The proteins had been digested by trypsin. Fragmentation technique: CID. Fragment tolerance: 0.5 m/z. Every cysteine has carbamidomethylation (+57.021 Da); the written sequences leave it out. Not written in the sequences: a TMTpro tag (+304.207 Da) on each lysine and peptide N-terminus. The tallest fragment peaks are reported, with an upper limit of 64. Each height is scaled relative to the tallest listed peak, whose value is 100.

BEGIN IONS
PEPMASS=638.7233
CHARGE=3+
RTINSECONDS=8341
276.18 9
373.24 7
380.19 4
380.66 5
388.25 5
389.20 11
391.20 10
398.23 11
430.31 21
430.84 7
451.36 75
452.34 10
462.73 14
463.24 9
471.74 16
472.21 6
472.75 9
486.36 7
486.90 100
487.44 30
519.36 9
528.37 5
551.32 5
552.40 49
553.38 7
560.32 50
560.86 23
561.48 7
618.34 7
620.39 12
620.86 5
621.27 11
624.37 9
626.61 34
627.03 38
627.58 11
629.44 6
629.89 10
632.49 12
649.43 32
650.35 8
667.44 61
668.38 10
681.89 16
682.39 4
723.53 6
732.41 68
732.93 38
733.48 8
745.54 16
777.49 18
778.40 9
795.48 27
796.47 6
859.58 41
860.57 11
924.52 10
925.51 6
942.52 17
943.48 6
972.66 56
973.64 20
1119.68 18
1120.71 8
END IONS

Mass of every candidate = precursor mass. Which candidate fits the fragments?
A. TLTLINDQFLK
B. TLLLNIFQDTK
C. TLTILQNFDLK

B
Ion types: b and y; matched: 4 for A, 14 for B and 4 for C.

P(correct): 99%
Fragment matches: 451.36 y1; 552.40 y2; 667.44 y3; 795.48 y4; 398.23 y4^2; 942.52 y5; 471.74 y5^2; 528.37 y6^2; 519.36 b2; 632.49 b3; 745.54 b4; 859.58 b5; 430.31 b5^2; 972.66 b6; 486.90 b6^2; 1119.68 b7; 560.32 b7^2; 624.37 b8^2; 681.89 b9^2; 732.41 b10^2; 649.43 y3-H2O; 777.49 y4-H2O; 924.52 y5-H2O; 551.32 b7-H2O^2; 723.53 b10-H2O^2; 452.34 y1 M+1; 553.38 y2 M+1; 668.38 y3 M+1; 778.40 y4-H2O M+1; 796.47 y4 M+1; 860.57 b5 M+1; 943.48 y5 M+1; 973.64 b6 M+1; 1120.71 b7 M+1